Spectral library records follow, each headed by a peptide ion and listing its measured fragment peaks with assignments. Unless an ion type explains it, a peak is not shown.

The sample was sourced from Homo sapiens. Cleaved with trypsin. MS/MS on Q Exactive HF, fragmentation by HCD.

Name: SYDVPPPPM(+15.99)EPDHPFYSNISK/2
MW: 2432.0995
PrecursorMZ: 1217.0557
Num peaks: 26
195.112 8 int(PP)
223.107 38 a2
234.144 11 y2
251.102 26 b2
279.096 9 int(YD)
366.128 100 b3
711.371 11 y6
855.906 27 y15-CH4SO++
879.394 7 y15-NH3++
879.904 10 y15-NH3++ M+1
887.906 30 y15++
936.432 18 y16++
952.961 21 y17-CH4SO++
955.486 31 y8
984.961 29 y17++
1092.547 19 y9
1304.623 25 y11
1613.753 10 y14-CH4SO
1677.759 10 y14
1710.813 18 y15-CH4SO
1774.809 18 y15
1807.864 17 y16-CH4SO
1853.854 8 y16-H2O
1871.866 16 y16
1904.915 9 y17-CH4SO
1968.922 10 y17
Match confidence: 0.98